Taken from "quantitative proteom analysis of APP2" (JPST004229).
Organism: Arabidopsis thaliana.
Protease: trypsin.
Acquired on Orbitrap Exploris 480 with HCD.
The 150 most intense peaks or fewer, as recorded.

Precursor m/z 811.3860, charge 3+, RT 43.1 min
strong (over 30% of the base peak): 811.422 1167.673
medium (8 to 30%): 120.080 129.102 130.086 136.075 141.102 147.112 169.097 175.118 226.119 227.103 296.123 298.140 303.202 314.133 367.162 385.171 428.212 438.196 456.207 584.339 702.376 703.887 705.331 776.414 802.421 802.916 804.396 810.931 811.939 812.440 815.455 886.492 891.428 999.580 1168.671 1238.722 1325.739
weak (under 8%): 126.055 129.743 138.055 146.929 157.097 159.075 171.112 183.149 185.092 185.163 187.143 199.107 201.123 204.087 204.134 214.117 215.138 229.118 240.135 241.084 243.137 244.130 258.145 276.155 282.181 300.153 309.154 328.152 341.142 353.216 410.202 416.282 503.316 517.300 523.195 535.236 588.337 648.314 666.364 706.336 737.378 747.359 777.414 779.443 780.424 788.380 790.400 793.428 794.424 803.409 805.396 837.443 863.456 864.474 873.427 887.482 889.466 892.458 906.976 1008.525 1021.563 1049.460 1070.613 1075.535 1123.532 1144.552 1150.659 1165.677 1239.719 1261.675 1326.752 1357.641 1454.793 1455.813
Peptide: TRDFQGVSPSSFDGNGNYSIGVK
ID confidence: 99%
Modifications: none | Formula: C105H158N30O37 | Mass error: -1.7 ppm | Intensity explained: 18% | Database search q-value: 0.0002 | Protein: Large ribosomal subunit protein uL5c (RPL5, O04603) | Organism: Arabidopsis thaliana
Interpreted peaks: 147.11 (y1); 303.20 (y3); 416.28 (y4); 503.32 (y5); 780.42 (y7); 837.44 (y8); 1123.53 (y11); 1357.64 (y13); 648.31 (b5); 705.33 (b6); 804.40 (b7); 891.43 (b8); 129.10 (y1-H2O); 130.09 (y1-NH3); 873.43 (b8-H2O); 1144.55 (b11-H2O); 120.08 (Imm-F); 136.08 (Imm-Y); 706.34 (b6 isotope); 805.40 (b7 isotope)